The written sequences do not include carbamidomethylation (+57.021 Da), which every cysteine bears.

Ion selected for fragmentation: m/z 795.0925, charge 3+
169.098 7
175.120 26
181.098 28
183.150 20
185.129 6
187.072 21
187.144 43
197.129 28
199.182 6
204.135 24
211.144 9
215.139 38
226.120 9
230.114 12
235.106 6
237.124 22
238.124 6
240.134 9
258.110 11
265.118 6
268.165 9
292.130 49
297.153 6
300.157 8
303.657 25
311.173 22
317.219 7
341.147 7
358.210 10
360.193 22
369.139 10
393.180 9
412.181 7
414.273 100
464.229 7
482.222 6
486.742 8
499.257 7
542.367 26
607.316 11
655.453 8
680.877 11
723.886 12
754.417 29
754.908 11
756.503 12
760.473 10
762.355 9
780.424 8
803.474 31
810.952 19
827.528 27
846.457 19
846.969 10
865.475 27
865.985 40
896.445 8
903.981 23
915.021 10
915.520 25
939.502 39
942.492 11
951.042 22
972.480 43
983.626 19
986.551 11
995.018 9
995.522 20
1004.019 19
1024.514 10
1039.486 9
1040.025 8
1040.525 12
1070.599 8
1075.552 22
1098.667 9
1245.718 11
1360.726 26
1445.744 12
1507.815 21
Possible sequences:
1. ITYQADALFDFDK(+27.99)ATLKPLGK	probable
Theoretical neutral mass: 2382.2471 Da; Precursor mass error: +3.6 ppm; Bonds covered: 17 of 20; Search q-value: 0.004; Residues whose order the peaks leave open: I1-T2, Y3-Q4, G20-K21
Annotated peaks: int PL-CO = 183.150 | int AL = 185.129 | int AD = 187.072 | a2 = 187.144 | b2-H2O = 197.129 | y2 = 204.135 | int PL = 211.144 | b2 = 215.139 | int TY-CO = 237.124 | int ADA = 258.110 | int TY = 265.118 | int PLG = 268.165 | int YQ = 292.130 | int DAL = 300.157 | y3 = 317.219 | b3-H2O = 360.193 | int TYQ = 393.180 | y4 = 414.273 | y5 = 542.367 | y6 = 655.453 | y12²⁺ = 680.877 | y13²⁺ = 754.417 | y7 = 756.503 | y14²⁺ = 810.952 | y8 = 827.528 | y15²⁺ = 846.457 | y16²⁺ = 903.981 | y17²⁺ = 939.502 | y9 = 983.626 | y18-NH3²⁺ = 995.018 | y18-NH3²⁺ 13C = 995.522 | y10 = 1098.667 | y11 = 1245.718 | y12 = 1360.726 | y13 = 1507.815

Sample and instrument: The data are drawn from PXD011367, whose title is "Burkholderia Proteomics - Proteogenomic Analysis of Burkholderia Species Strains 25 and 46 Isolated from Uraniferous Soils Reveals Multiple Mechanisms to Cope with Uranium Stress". The sample was obtained from Burkholderia sp. H5.7(2011). Experimental condition: strain: SRS-46; genome: SAMN08567954; material: cells; treatment: uranyl nitrate; dose: 1000 µM uranium; time: 1 day; medium: 4 M medium with 0.04% yeast extract. Proteolysis was carried out with trypsin. The spectra were recorded on Q Exactive.